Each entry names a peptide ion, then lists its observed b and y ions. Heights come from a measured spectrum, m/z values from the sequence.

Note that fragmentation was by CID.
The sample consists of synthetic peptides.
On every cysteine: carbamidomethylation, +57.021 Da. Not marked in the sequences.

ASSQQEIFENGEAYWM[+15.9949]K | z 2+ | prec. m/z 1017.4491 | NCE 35
294.148	3	y2
480.228	32	y3
502.226	4	b5
631.268	7	b6
643.291	31	y4
714.328	26	y5
744.352	19	b7
830.869	3	y13++
843.371	7	y6
891.421	14	b8
894.898	5	y14++
900.392	30	y7
938.415	10	y15++
981.931	4	y16++
1020.463	1	b9
1134.506	9	b10
1143.478	43	y9
1191.528	4	b11
1290.546	100	y10
1320.570	12	b12
1391.607	15	b13
1403.630	30	y11
1532.673	19	y12
1554.671	22	b14
1660.731	6	y13
1740.750	8	b15
1887.785	4	b16

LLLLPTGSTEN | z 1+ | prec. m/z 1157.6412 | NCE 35
453.344	2	b4
608.252	1	y6
651.444	4	b6
705.305	100	y7
708.465	3	b7
795.497	7	b8
818.389	28	y8
896.545	5	b9
931.473	7	y9
1025.588	35	b10

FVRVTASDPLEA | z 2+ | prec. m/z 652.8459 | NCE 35
219.098	6	y2
332.182	2	y3
487.259	10	b9++
529.777	16	y10++
543.801	100	b10++
544.261	16	y5
579.312	1	y11++
603.361	2	b5
608.322	4	b11++
631.293	2	y6
973.510	16	b9
1086.594	24	b10

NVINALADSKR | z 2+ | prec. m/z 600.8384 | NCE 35
175.119	2	y1
214.119	17	b2
303.214	2	y2
327.203	20	b3
380.719	3	y7++
390.246	20	y3
437.741	11	y8++
441.246	4	b4
494.283	100	y9++
505.273	20	y4
512.283	18	b5
543.817	10	y10++
576.310	40	y5
625.367	6	b6
689.394	41	y6
696.404	3	b7
760.431	32	y7
811.431	3	b8
874.474	76	y8
898.463	1	b9
987.558	51	y9
1026.558	1	b10

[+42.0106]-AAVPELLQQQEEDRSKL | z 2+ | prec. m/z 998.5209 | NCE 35
284.160	1	b3
503.330	11	y4
510.256	2	b5
618.357	6	y5
623.340	5	b6
687.355	2	y11++
736.424	2	b7
743.897	9	y12++
747.400	7	y6
808.418	1	y13++
856.944	100	y14++
876.442	8	y7
906.479	12	y15++
932.974	1	b16++
941.997	21	y16++
1004.501	2	y8
1132.559	10	y9
1260.618	15	y10
1373.702	12	y11
1486.786	4	y12
1615.829	2	y13
1649.813	3	b14
1712.881	36	y14
1736.845	2	b15

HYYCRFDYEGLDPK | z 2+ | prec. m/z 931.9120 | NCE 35
301.130	2	b2
529.298	2	y5
667.767	2	b9++
696.277	2	b10++
700.319	1	y11++
752.819	2	b11++
781.851	1	y12++
810.333	100	b12++
821.404	9	y7
858.859	2	b13++
863.383	2	y13++
1042.420	14	b7
1205.483	2	b8
1334.526	6	b9
1504.631	3	b11
1562.694	2	y12
1619.658	87	b12

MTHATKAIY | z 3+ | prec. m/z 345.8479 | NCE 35
182.081	14	y1
370.154	2	b3
402.224	2	y7++
427.731	19	b8++
452.748	100	y8++
595.345	1	y5
666.382	2	y6

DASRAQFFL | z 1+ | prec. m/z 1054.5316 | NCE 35
430.204	4	b4
501.242	2	b5
629.300	2	b6
776.369	3	b7
781.436	2	y6
868.468	4	y7
923.437	9	b8
939.505	100	y8

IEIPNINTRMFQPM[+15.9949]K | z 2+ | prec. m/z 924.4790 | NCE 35
294.148	2	y2
391.201	26	y3
519.260	1	y4
567.314	2	b5
641.326	2	y10++
665.353	2	b11++
666.328	5	y5
680.398	3	b6
698.347	2	y11++
729.382	5	b12++
746.874	100	y12++
777.909	1	b13++
794.441	4	b7
797.368	4	y6
803.416	83	y13++
851.426	4	b14++
867.937	6	y14++
895.488	3	b8
953.470	3	y7
1051.589	4	b9
1054.517	4	y8
1168.560	12	y9
1182.630	6	b10
1281.644	2	y10
1329.698	16	b11
1395.687	3	y11
1457.757	81	b12
1492.740	17	y12

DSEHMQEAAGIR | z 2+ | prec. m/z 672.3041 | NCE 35
288.203	2	y2
345.224	14	y3
416.262	14	y4
469.168	29	b4
487.299	34	y5
506.753	100	y9++
571.275	11	y10++
600.208	31	b5
614.791	56	y11++
616.341	35	y6
728.267	17	b6
744.400	81	y7
857.309	22	b7
875.440	97	y8
928.346	11	b8
999.384	15	b9
1012.499	17	y9
1056.405	6	b10
1141.542	3	y10
1169.489	11	b11

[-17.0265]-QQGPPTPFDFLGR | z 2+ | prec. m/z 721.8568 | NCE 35
232.140	9	y2
345.224	4	y3
394.172	1	b4
492.293	5	y4
573.801	52	y10++
592.273	43	b6
602.311	30	y11++
607.320	7	y5
836.394	3	b8
851.441	100	y7
951.421	2	b9
952.489	3	y8
1049.542	2	y9
1098.489	4	b10
1211.573	16	b11
1268.595	2	b12

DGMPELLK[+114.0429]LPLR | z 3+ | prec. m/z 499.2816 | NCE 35
173.056	3	b2
175.119	3	y1
193.132	3	y3++
249.674	2	y4++
288.203	2	y2
304.096	7	b3
370.742	35	y5++
385.256	69	y3
401.149	2	b4
427.285	14	y6++
483.827	11	y7++
530.192	4	b5
548.348	3	y8++
556.294	16	b9++
596.874	100	y9++
643.276	17	b6
661.363	1	b11++
662.394	15	y10++
690.905	7	y11++
740.478	5	y5
756.360	19	b7
853.562	1	y6
998.498	3	b8

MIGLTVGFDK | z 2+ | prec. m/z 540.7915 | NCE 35
245.132	23	b2
262.140	2	y2
302.153	8	b3
409.208	3	y3
415.237	6	b4
466.230	9	y4
475.271	3	y9++
516.285	5	b5
565.298	8	y5
615.353	3	b6
666.346	25	y6
672.375	2	b7
779.430	4	y7
819.443	2	b8
836.451	100	y8
934.470	2	b9
949.535	6	y9